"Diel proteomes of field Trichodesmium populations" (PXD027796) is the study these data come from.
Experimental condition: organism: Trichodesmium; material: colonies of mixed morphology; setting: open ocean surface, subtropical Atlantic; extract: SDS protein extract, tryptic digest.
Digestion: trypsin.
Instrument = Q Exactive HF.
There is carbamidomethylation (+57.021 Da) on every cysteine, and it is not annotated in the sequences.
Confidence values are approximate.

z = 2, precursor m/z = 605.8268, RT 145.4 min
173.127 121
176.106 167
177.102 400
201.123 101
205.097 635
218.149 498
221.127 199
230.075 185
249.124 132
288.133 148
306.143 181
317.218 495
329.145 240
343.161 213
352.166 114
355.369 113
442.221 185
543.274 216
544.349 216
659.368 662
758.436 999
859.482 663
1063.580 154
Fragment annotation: 218.149 y2 +AK, 317.218 y3 +V, 544.349 y5 +NI, 659.368 y6 +D, 758.436 y7 +V, 859.482 y8 +T, 1063.580 y10 +GF, 205.097 b2 +FG, 352.166 b3 +F, 201.123 y2-NH3, 177.102 a2, 221.127 internal FT-CO, 230.075 internal DN, 249.124 internal FT, 288.133 internal GFT-H2O, 306.143 internal GFT, 329.145 internal VDN, 343.161 internal DNI
Interpretation: FGFTVDNIVAK
ID confidence: tentative
Alternatives: FGFTVENVVAK (tentative)
Another sequence also explains some of the peaks.
Neutral mass: 1209.639 Da